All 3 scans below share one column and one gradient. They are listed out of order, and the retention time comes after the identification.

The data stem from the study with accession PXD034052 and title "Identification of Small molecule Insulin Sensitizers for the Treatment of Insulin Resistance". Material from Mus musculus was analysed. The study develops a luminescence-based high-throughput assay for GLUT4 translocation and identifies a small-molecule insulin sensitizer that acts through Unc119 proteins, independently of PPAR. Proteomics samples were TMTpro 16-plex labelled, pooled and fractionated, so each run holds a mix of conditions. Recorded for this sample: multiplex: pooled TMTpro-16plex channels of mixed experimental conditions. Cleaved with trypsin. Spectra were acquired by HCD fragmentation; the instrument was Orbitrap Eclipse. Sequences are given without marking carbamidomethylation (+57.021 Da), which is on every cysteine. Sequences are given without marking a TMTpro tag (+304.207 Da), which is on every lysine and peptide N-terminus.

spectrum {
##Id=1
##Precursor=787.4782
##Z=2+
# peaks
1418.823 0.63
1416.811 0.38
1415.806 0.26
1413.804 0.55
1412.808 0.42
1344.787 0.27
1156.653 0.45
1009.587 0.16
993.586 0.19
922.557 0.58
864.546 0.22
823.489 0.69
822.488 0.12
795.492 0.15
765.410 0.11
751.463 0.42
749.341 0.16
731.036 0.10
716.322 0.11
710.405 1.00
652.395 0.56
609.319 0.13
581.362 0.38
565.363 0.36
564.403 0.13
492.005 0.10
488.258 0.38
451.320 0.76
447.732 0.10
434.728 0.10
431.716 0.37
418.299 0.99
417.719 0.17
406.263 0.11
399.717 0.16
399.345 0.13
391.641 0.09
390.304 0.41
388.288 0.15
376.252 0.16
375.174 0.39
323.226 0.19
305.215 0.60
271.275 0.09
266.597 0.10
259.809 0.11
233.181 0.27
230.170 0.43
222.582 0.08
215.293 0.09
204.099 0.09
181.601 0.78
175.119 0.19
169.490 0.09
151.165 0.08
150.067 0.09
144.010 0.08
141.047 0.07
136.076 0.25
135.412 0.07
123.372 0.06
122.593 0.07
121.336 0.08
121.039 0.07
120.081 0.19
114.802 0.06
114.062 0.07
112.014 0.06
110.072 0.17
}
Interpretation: LYEIVSNK - 0.99
Peak identities:
y1 +K 451.320
y2 +N 565.363
y3 +S 652.395
y4 +V 751.463
y5 +I 864.546
y6 +E 993.586
y7 +Y 1156.653
b1 +L 418.299
b2 +Y 581.362
b3 +E 710.405
b4 +I 823.489
b5 +V 922.557
b6 +S 1009.587
a1 390.304
a4 795.492
imm(Y) 136.076
intact tag 305.215
Elution time: 41.1 minutes

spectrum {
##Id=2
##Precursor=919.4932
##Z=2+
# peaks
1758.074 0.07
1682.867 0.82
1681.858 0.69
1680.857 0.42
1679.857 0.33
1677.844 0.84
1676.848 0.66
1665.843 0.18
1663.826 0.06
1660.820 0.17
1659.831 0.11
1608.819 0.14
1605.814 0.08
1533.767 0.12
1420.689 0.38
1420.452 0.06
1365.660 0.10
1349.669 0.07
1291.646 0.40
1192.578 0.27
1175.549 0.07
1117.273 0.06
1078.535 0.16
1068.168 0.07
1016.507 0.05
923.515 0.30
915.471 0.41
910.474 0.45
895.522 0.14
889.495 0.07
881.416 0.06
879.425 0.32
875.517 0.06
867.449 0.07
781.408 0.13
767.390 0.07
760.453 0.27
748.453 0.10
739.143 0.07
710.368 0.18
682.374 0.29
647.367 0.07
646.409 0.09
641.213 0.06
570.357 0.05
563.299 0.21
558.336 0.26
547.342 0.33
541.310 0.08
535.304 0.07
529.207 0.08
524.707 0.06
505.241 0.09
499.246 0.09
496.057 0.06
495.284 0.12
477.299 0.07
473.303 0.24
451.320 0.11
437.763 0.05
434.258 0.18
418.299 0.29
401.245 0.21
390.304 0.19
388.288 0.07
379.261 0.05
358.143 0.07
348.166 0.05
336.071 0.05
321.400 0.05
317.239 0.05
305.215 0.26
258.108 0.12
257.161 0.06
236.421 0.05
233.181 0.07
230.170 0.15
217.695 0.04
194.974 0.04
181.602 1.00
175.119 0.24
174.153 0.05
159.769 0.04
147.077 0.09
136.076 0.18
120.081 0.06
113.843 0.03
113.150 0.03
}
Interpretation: LEVNYPMENGIVR - 0.99
Peak identities:
y1 +R 175.119
y5 558.336
y8 +PME 915.471
y9 +Y 1078.535
y10 +N 1192.578
y11 +V 1291.646
y12 +E 1420.689
b1 +L 418.299
b2 +E 547.342
b3 +V 646.409
b4 +N 760.453
b5 +Y 923.515
y2-NH3 257.161
y5-NH3 541.310
y10-NH3 1175.549
a1 390.304
a5 895.522
PME internal 358.143
PMENG internal 529.207
imm(Y) 136.076
intact tag 305.215
Elution time: 42.9 minutes

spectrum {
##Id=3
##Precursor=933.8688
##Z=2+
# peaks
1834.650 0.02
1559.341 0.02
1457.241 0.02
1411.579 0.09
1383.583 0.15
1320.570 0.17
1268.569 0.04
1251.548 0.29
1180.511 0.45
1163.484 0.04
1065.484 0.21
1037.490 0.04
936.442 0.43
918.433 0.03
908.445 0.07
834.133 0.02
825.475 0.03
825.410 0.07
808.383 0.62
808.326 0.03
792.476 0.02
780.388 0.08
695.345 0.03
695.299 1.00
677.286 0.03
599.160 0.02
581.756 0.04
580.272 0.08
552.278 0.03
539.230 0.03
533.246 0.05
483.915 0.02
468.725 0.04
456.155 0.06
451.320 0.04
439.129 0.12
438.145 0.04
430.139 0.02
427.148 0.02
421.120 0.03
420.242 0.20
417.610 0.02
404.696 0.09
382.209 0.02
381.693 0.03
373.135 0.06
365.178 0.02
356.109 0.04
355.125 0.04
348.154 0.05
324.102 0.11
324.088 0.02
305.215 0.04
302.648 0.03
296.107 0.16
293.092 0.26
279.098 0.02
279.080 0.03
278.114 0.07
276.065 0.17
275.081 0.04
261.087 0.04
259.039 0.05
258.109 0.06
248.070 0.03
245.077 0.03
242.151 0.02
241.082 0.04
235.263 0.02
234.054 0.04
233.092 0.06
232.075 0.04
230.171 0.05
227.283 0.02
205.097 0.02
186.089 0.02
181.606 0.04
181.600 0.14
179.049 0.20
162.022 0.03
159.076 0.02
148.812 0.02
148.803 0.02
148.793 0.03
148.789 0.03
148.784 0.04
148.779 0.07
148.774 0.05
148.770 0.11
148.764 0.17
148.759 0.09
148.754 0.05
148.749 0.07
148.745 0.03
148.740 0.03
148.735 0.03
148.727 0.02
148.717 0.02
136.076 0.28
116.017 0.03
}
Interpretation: DCDLQEDACYNC - 0.99
Peak identities:
y1 +C 179.049
y2 +N 293.092
y3 +Y 456.155
b1 +D 420.242
b2 +C 580.272
b3 +D 695.299
b4 +L 808.383
b5 +Q 936.442
b6 +E 1065.484
b7 +D 1180.511
b8 +A 1251.548
b9 +C 1411.579
y2-H2O 275.081
y2-NH3 276.065
y3-H2O 438.145
y3-NH3 439.129
y4-NH3 599.160
b3-H2O 677.286
b5-H2O 918.433
b7-NH3 1163.484
a2 552.278
a4 780.388
a5 908.445
a6 1037.490
a9 1383.583
AC internal 232.075
LQ internal 242.151
ED internal 245.077
QE internal 258.109
YN internal 278.114
CY-CO internal 296.107
CY internal 324.102
QED-H2O internal 355.125
QED internal 373.135
imm(Y) 136.076
intact tag 305.215
Elution time: 10.0 minutes